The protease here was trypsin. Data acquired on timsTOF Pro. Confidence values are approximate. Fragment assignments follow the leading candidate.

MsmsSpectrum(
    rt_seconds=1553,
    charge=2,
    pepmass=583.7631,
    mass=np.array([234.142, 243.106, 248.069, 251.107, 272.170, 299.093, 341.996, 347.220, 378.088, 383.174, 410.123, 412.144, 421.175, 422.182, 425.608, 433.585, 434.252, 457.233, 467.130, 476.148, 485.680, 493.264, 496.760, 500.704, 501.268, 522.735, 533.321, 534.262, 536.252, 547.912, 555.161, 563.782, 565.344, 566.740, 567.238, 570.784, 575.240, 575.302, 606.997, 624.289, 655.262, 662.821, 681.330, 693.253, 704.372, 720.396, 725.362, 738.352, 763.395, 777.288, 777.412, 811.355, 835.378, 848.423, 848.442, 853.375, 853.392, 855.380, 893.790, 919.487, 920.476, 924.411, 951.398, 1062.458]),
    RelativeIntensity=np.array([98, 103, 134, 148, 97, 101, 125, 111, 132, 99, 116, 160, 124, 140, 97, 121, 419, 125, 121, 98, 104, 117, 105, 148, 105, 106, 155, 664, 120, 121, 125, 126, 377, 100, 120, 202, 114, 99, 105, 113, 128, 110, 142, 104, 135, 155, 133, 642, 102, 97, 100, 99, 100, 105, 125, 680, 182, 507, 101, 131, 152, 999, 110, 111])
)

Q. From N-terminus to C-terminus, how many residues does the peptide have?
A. 10 residues in total.

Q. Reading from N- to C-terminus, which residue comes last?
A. Arginine, R.

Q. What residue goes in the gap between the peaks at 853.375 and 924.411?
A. Here the gap is 71.036, a match for alanine (A) with its residue mass of 71.037.

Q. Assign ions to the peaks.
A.
y4 534.262
y5 681.330
y6 738.352
y7 853.375
y8 924.411
b2 243.106
b4-NH3 412.144
precursor-NH3++ 575.240

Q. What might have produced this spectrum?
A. NQADGFLMDR (confidence 99%)

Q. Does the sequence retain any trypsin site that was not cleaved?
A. Missed sites: 0.